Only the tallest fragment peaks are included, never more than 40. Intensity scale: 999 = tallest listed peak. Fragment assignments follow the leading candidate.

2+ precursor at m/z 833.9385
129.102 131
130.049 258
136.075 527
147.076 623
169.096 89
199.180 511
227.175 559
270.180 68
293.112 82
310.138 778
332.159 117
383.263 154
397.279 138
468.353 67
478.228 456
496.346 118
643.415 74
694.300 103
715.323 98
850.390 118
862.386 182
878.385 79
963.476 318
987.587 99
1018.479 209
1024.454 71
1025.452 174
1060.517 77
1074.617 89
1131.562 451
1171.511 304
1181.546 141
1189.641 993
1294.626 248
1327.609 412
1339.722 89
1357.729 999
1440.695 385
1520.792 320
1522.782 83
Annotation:
1357.73 b13
1189.64 b11
310.14 y2
147.08 y1
227.18 b2
136.08 Y immonium
199.18 a2
478.23 y4
1327.61 y12
1440.70 y13
1520.79 b14
1171.51 y10
130.05 y1-NH3
383.26 int IIGV
397.28 b4
496.35 b5
332.16 int PAY
987.59 b9
169.10 int PA
1339.72 b13-H2O
1074.62 b10
293.11 y2-NH3
643.42 b6
1024.45 y9
270.18 int IGV
468.35 a5
Candidate: IIIGVFKSESDPAYQ
Confidence: very strong
Monoisotopic mass: 1665.8614 Da
Precursor error: +0.6 ppm
Share of listed intensity explained: 78%
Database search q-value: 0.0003
Protein's organism: Bos taurus
Observed mass: 1665.862 Da
Order not shown by the fragments: K7-E9, P12-A13

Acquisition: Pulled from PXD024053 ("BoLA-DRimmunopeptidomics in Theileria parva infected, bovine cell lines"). In terms of species, the sample is from Bos taurus. Digestion: none; peptides measured without protease treatment.